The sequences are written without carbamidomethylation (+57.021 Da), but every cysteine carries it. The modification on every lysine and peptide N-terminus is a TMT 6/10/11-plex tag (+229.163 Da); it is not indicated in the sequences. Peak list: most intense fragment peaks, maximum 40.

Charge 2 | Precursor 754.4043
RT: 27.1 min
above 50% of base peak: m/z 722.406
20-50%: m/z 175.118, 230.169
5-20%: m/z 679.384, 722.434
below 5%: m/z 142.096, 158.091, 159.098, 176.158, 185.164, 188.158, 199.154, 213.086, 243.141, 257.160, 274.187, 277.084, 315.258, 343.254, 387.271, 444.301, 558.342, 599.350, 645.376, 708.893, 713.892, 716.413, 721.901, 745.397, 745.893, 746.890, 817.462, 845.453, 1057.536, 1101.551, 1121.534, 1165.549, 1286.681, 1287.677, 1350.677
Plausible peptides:
1. LTNSAEM[Oxidation]EIVR, probability 99%
Modified residues: oxidation on M7; Elemental formula: C60[13C]4H111N16[15N]O22S; Monoisotopic mass: 1506.7915 Da; Error: +1.7 ppm; Matched intensity: 80%; Bond coverage: 9 of 10; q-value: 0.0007; Source protein: Actin (HaLaN_01339, A0A699Y915); Measured neutral mass: 1506.794 Da; Order not fixed by the main ion series: M7-E8
Identified fragments:
y1-17	158.091
y1	175.118
tag ion	230.169
y2-17	257.160
y2	274.187
a1	315.258
b1	343.254
y3	387.271
b2	444.301
b3	558.342
y5-64	599.350
b4	645.376
b5	716.413
p-64^2	722.406
p-18^2	745.397
p-17^2	745.893
a6	817.462
b6	845.453
b8-64	1057.536
y10-64	1101.551
b8	1121.534
y10	1165.549

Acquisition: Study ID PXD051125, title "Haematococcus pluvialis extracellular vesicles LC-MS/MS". The sample: organism: Haematococcus pluvialis; material: extracellular vesicles from culture medium; treatment: high light (350 µmol/m2/s) and sodium acetate (45 mM) stress; extract: exosome protein extraction kit, tryptic peptides; method: TMT labelling, HPLC fractionation, LC-MS/MS. The protease here was trypsin.